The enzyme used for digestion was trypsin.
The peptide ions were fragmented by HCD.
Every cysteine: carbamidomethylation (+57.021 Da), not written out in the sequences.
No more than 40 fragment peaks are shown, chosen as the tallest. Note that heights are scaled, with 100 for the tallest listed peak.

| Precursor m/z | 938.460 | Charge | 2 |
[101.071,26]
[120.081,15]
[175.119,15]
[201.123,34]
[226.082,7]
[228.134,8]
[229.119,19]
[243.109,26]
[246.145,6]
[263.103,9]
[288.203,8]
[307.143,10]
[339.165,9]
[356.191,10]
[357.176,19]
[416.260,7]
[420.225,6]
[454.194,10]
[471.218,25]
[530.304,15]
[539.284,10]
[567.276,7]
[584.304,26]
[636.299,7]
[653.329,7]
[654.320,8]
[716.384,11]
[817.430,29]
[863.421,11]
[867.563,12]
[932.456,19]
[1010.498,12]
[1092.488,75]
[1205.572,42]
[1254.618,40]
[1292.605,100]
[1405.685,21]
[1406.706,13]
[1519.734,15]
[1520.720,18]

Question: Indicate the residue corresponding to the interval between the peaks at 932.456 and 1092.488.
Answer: Subtraction gives 160.032, which matches the residue mass of cysteine (C) with carbamidomethylation (160.031).

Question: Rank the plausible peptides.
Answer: DLQNLSICDTWNQLR
Posterior probability: 99%

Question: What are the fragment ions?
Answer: {"Imm-Q": 101.071, "y_1": 175.119, "a_2": 201.123, "int(NL)": 228.134, "b_2": 229.119, "int(QN)": 243.109, "y_2": 288.203, "b_3-H2O": 339.165, "int(LQN)": 356.191, "b_3": 357.176, "y_3": 416.260, "b_4-NH3": 454.194, "b_4": 471.218, "y_4": 530.304, "b_5-NH3": 567.276, "b_5": 584.304, "b_6-H2O": 653.329, "y_5": 716.384, "y_6": 817.430, "y_7": 932.456, "y_8": 1092.488, "y_9": 1205.572, "y_10": 1292.605, "y_11": 1405.685, "y_12": 1519.734}

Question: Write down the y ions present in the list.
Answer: y1, y2, y3, y4, y5, y6, y7, y8, y9, y10, y11 and y12.

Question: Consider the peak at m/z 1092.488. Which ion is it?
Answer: m/z 1092.488, ion y_8, the last 8 residues (CDTWNQLR), charge 1+.